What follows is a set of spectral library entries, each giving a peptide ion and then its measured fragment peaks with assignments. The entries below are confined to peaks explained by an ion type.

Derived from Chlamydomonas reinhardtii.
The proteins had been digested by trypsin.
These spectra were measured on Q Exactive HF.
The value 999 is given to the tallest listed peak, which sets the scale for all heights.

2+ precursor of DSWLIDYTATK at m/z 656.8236
129.102 68 y1-H2O
130.086 30 y1-NH3
136.076 95 Y immonium
147.113 64 y1
159.092 373 W immonium
175.072 30 a2
248.161 71 y2
319.195 104 y3
371.136 295 b3-H2O
389.143 200 b3
420.245 168 y4
583.311 378 y5
698.334 560 y6
811.418 999 y7
924.504 681 y8
Probability correct: 0.99

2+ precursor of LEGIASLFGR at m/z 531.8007
171.113 15 int. GI
175.119 51 y1
215.139 64 a2
243.133 49 b2
300.156 77 b3
379.202 69 y3
579.326 95 y5
650.362 380 y6
820.465 999 y8
Probability correct: 0.99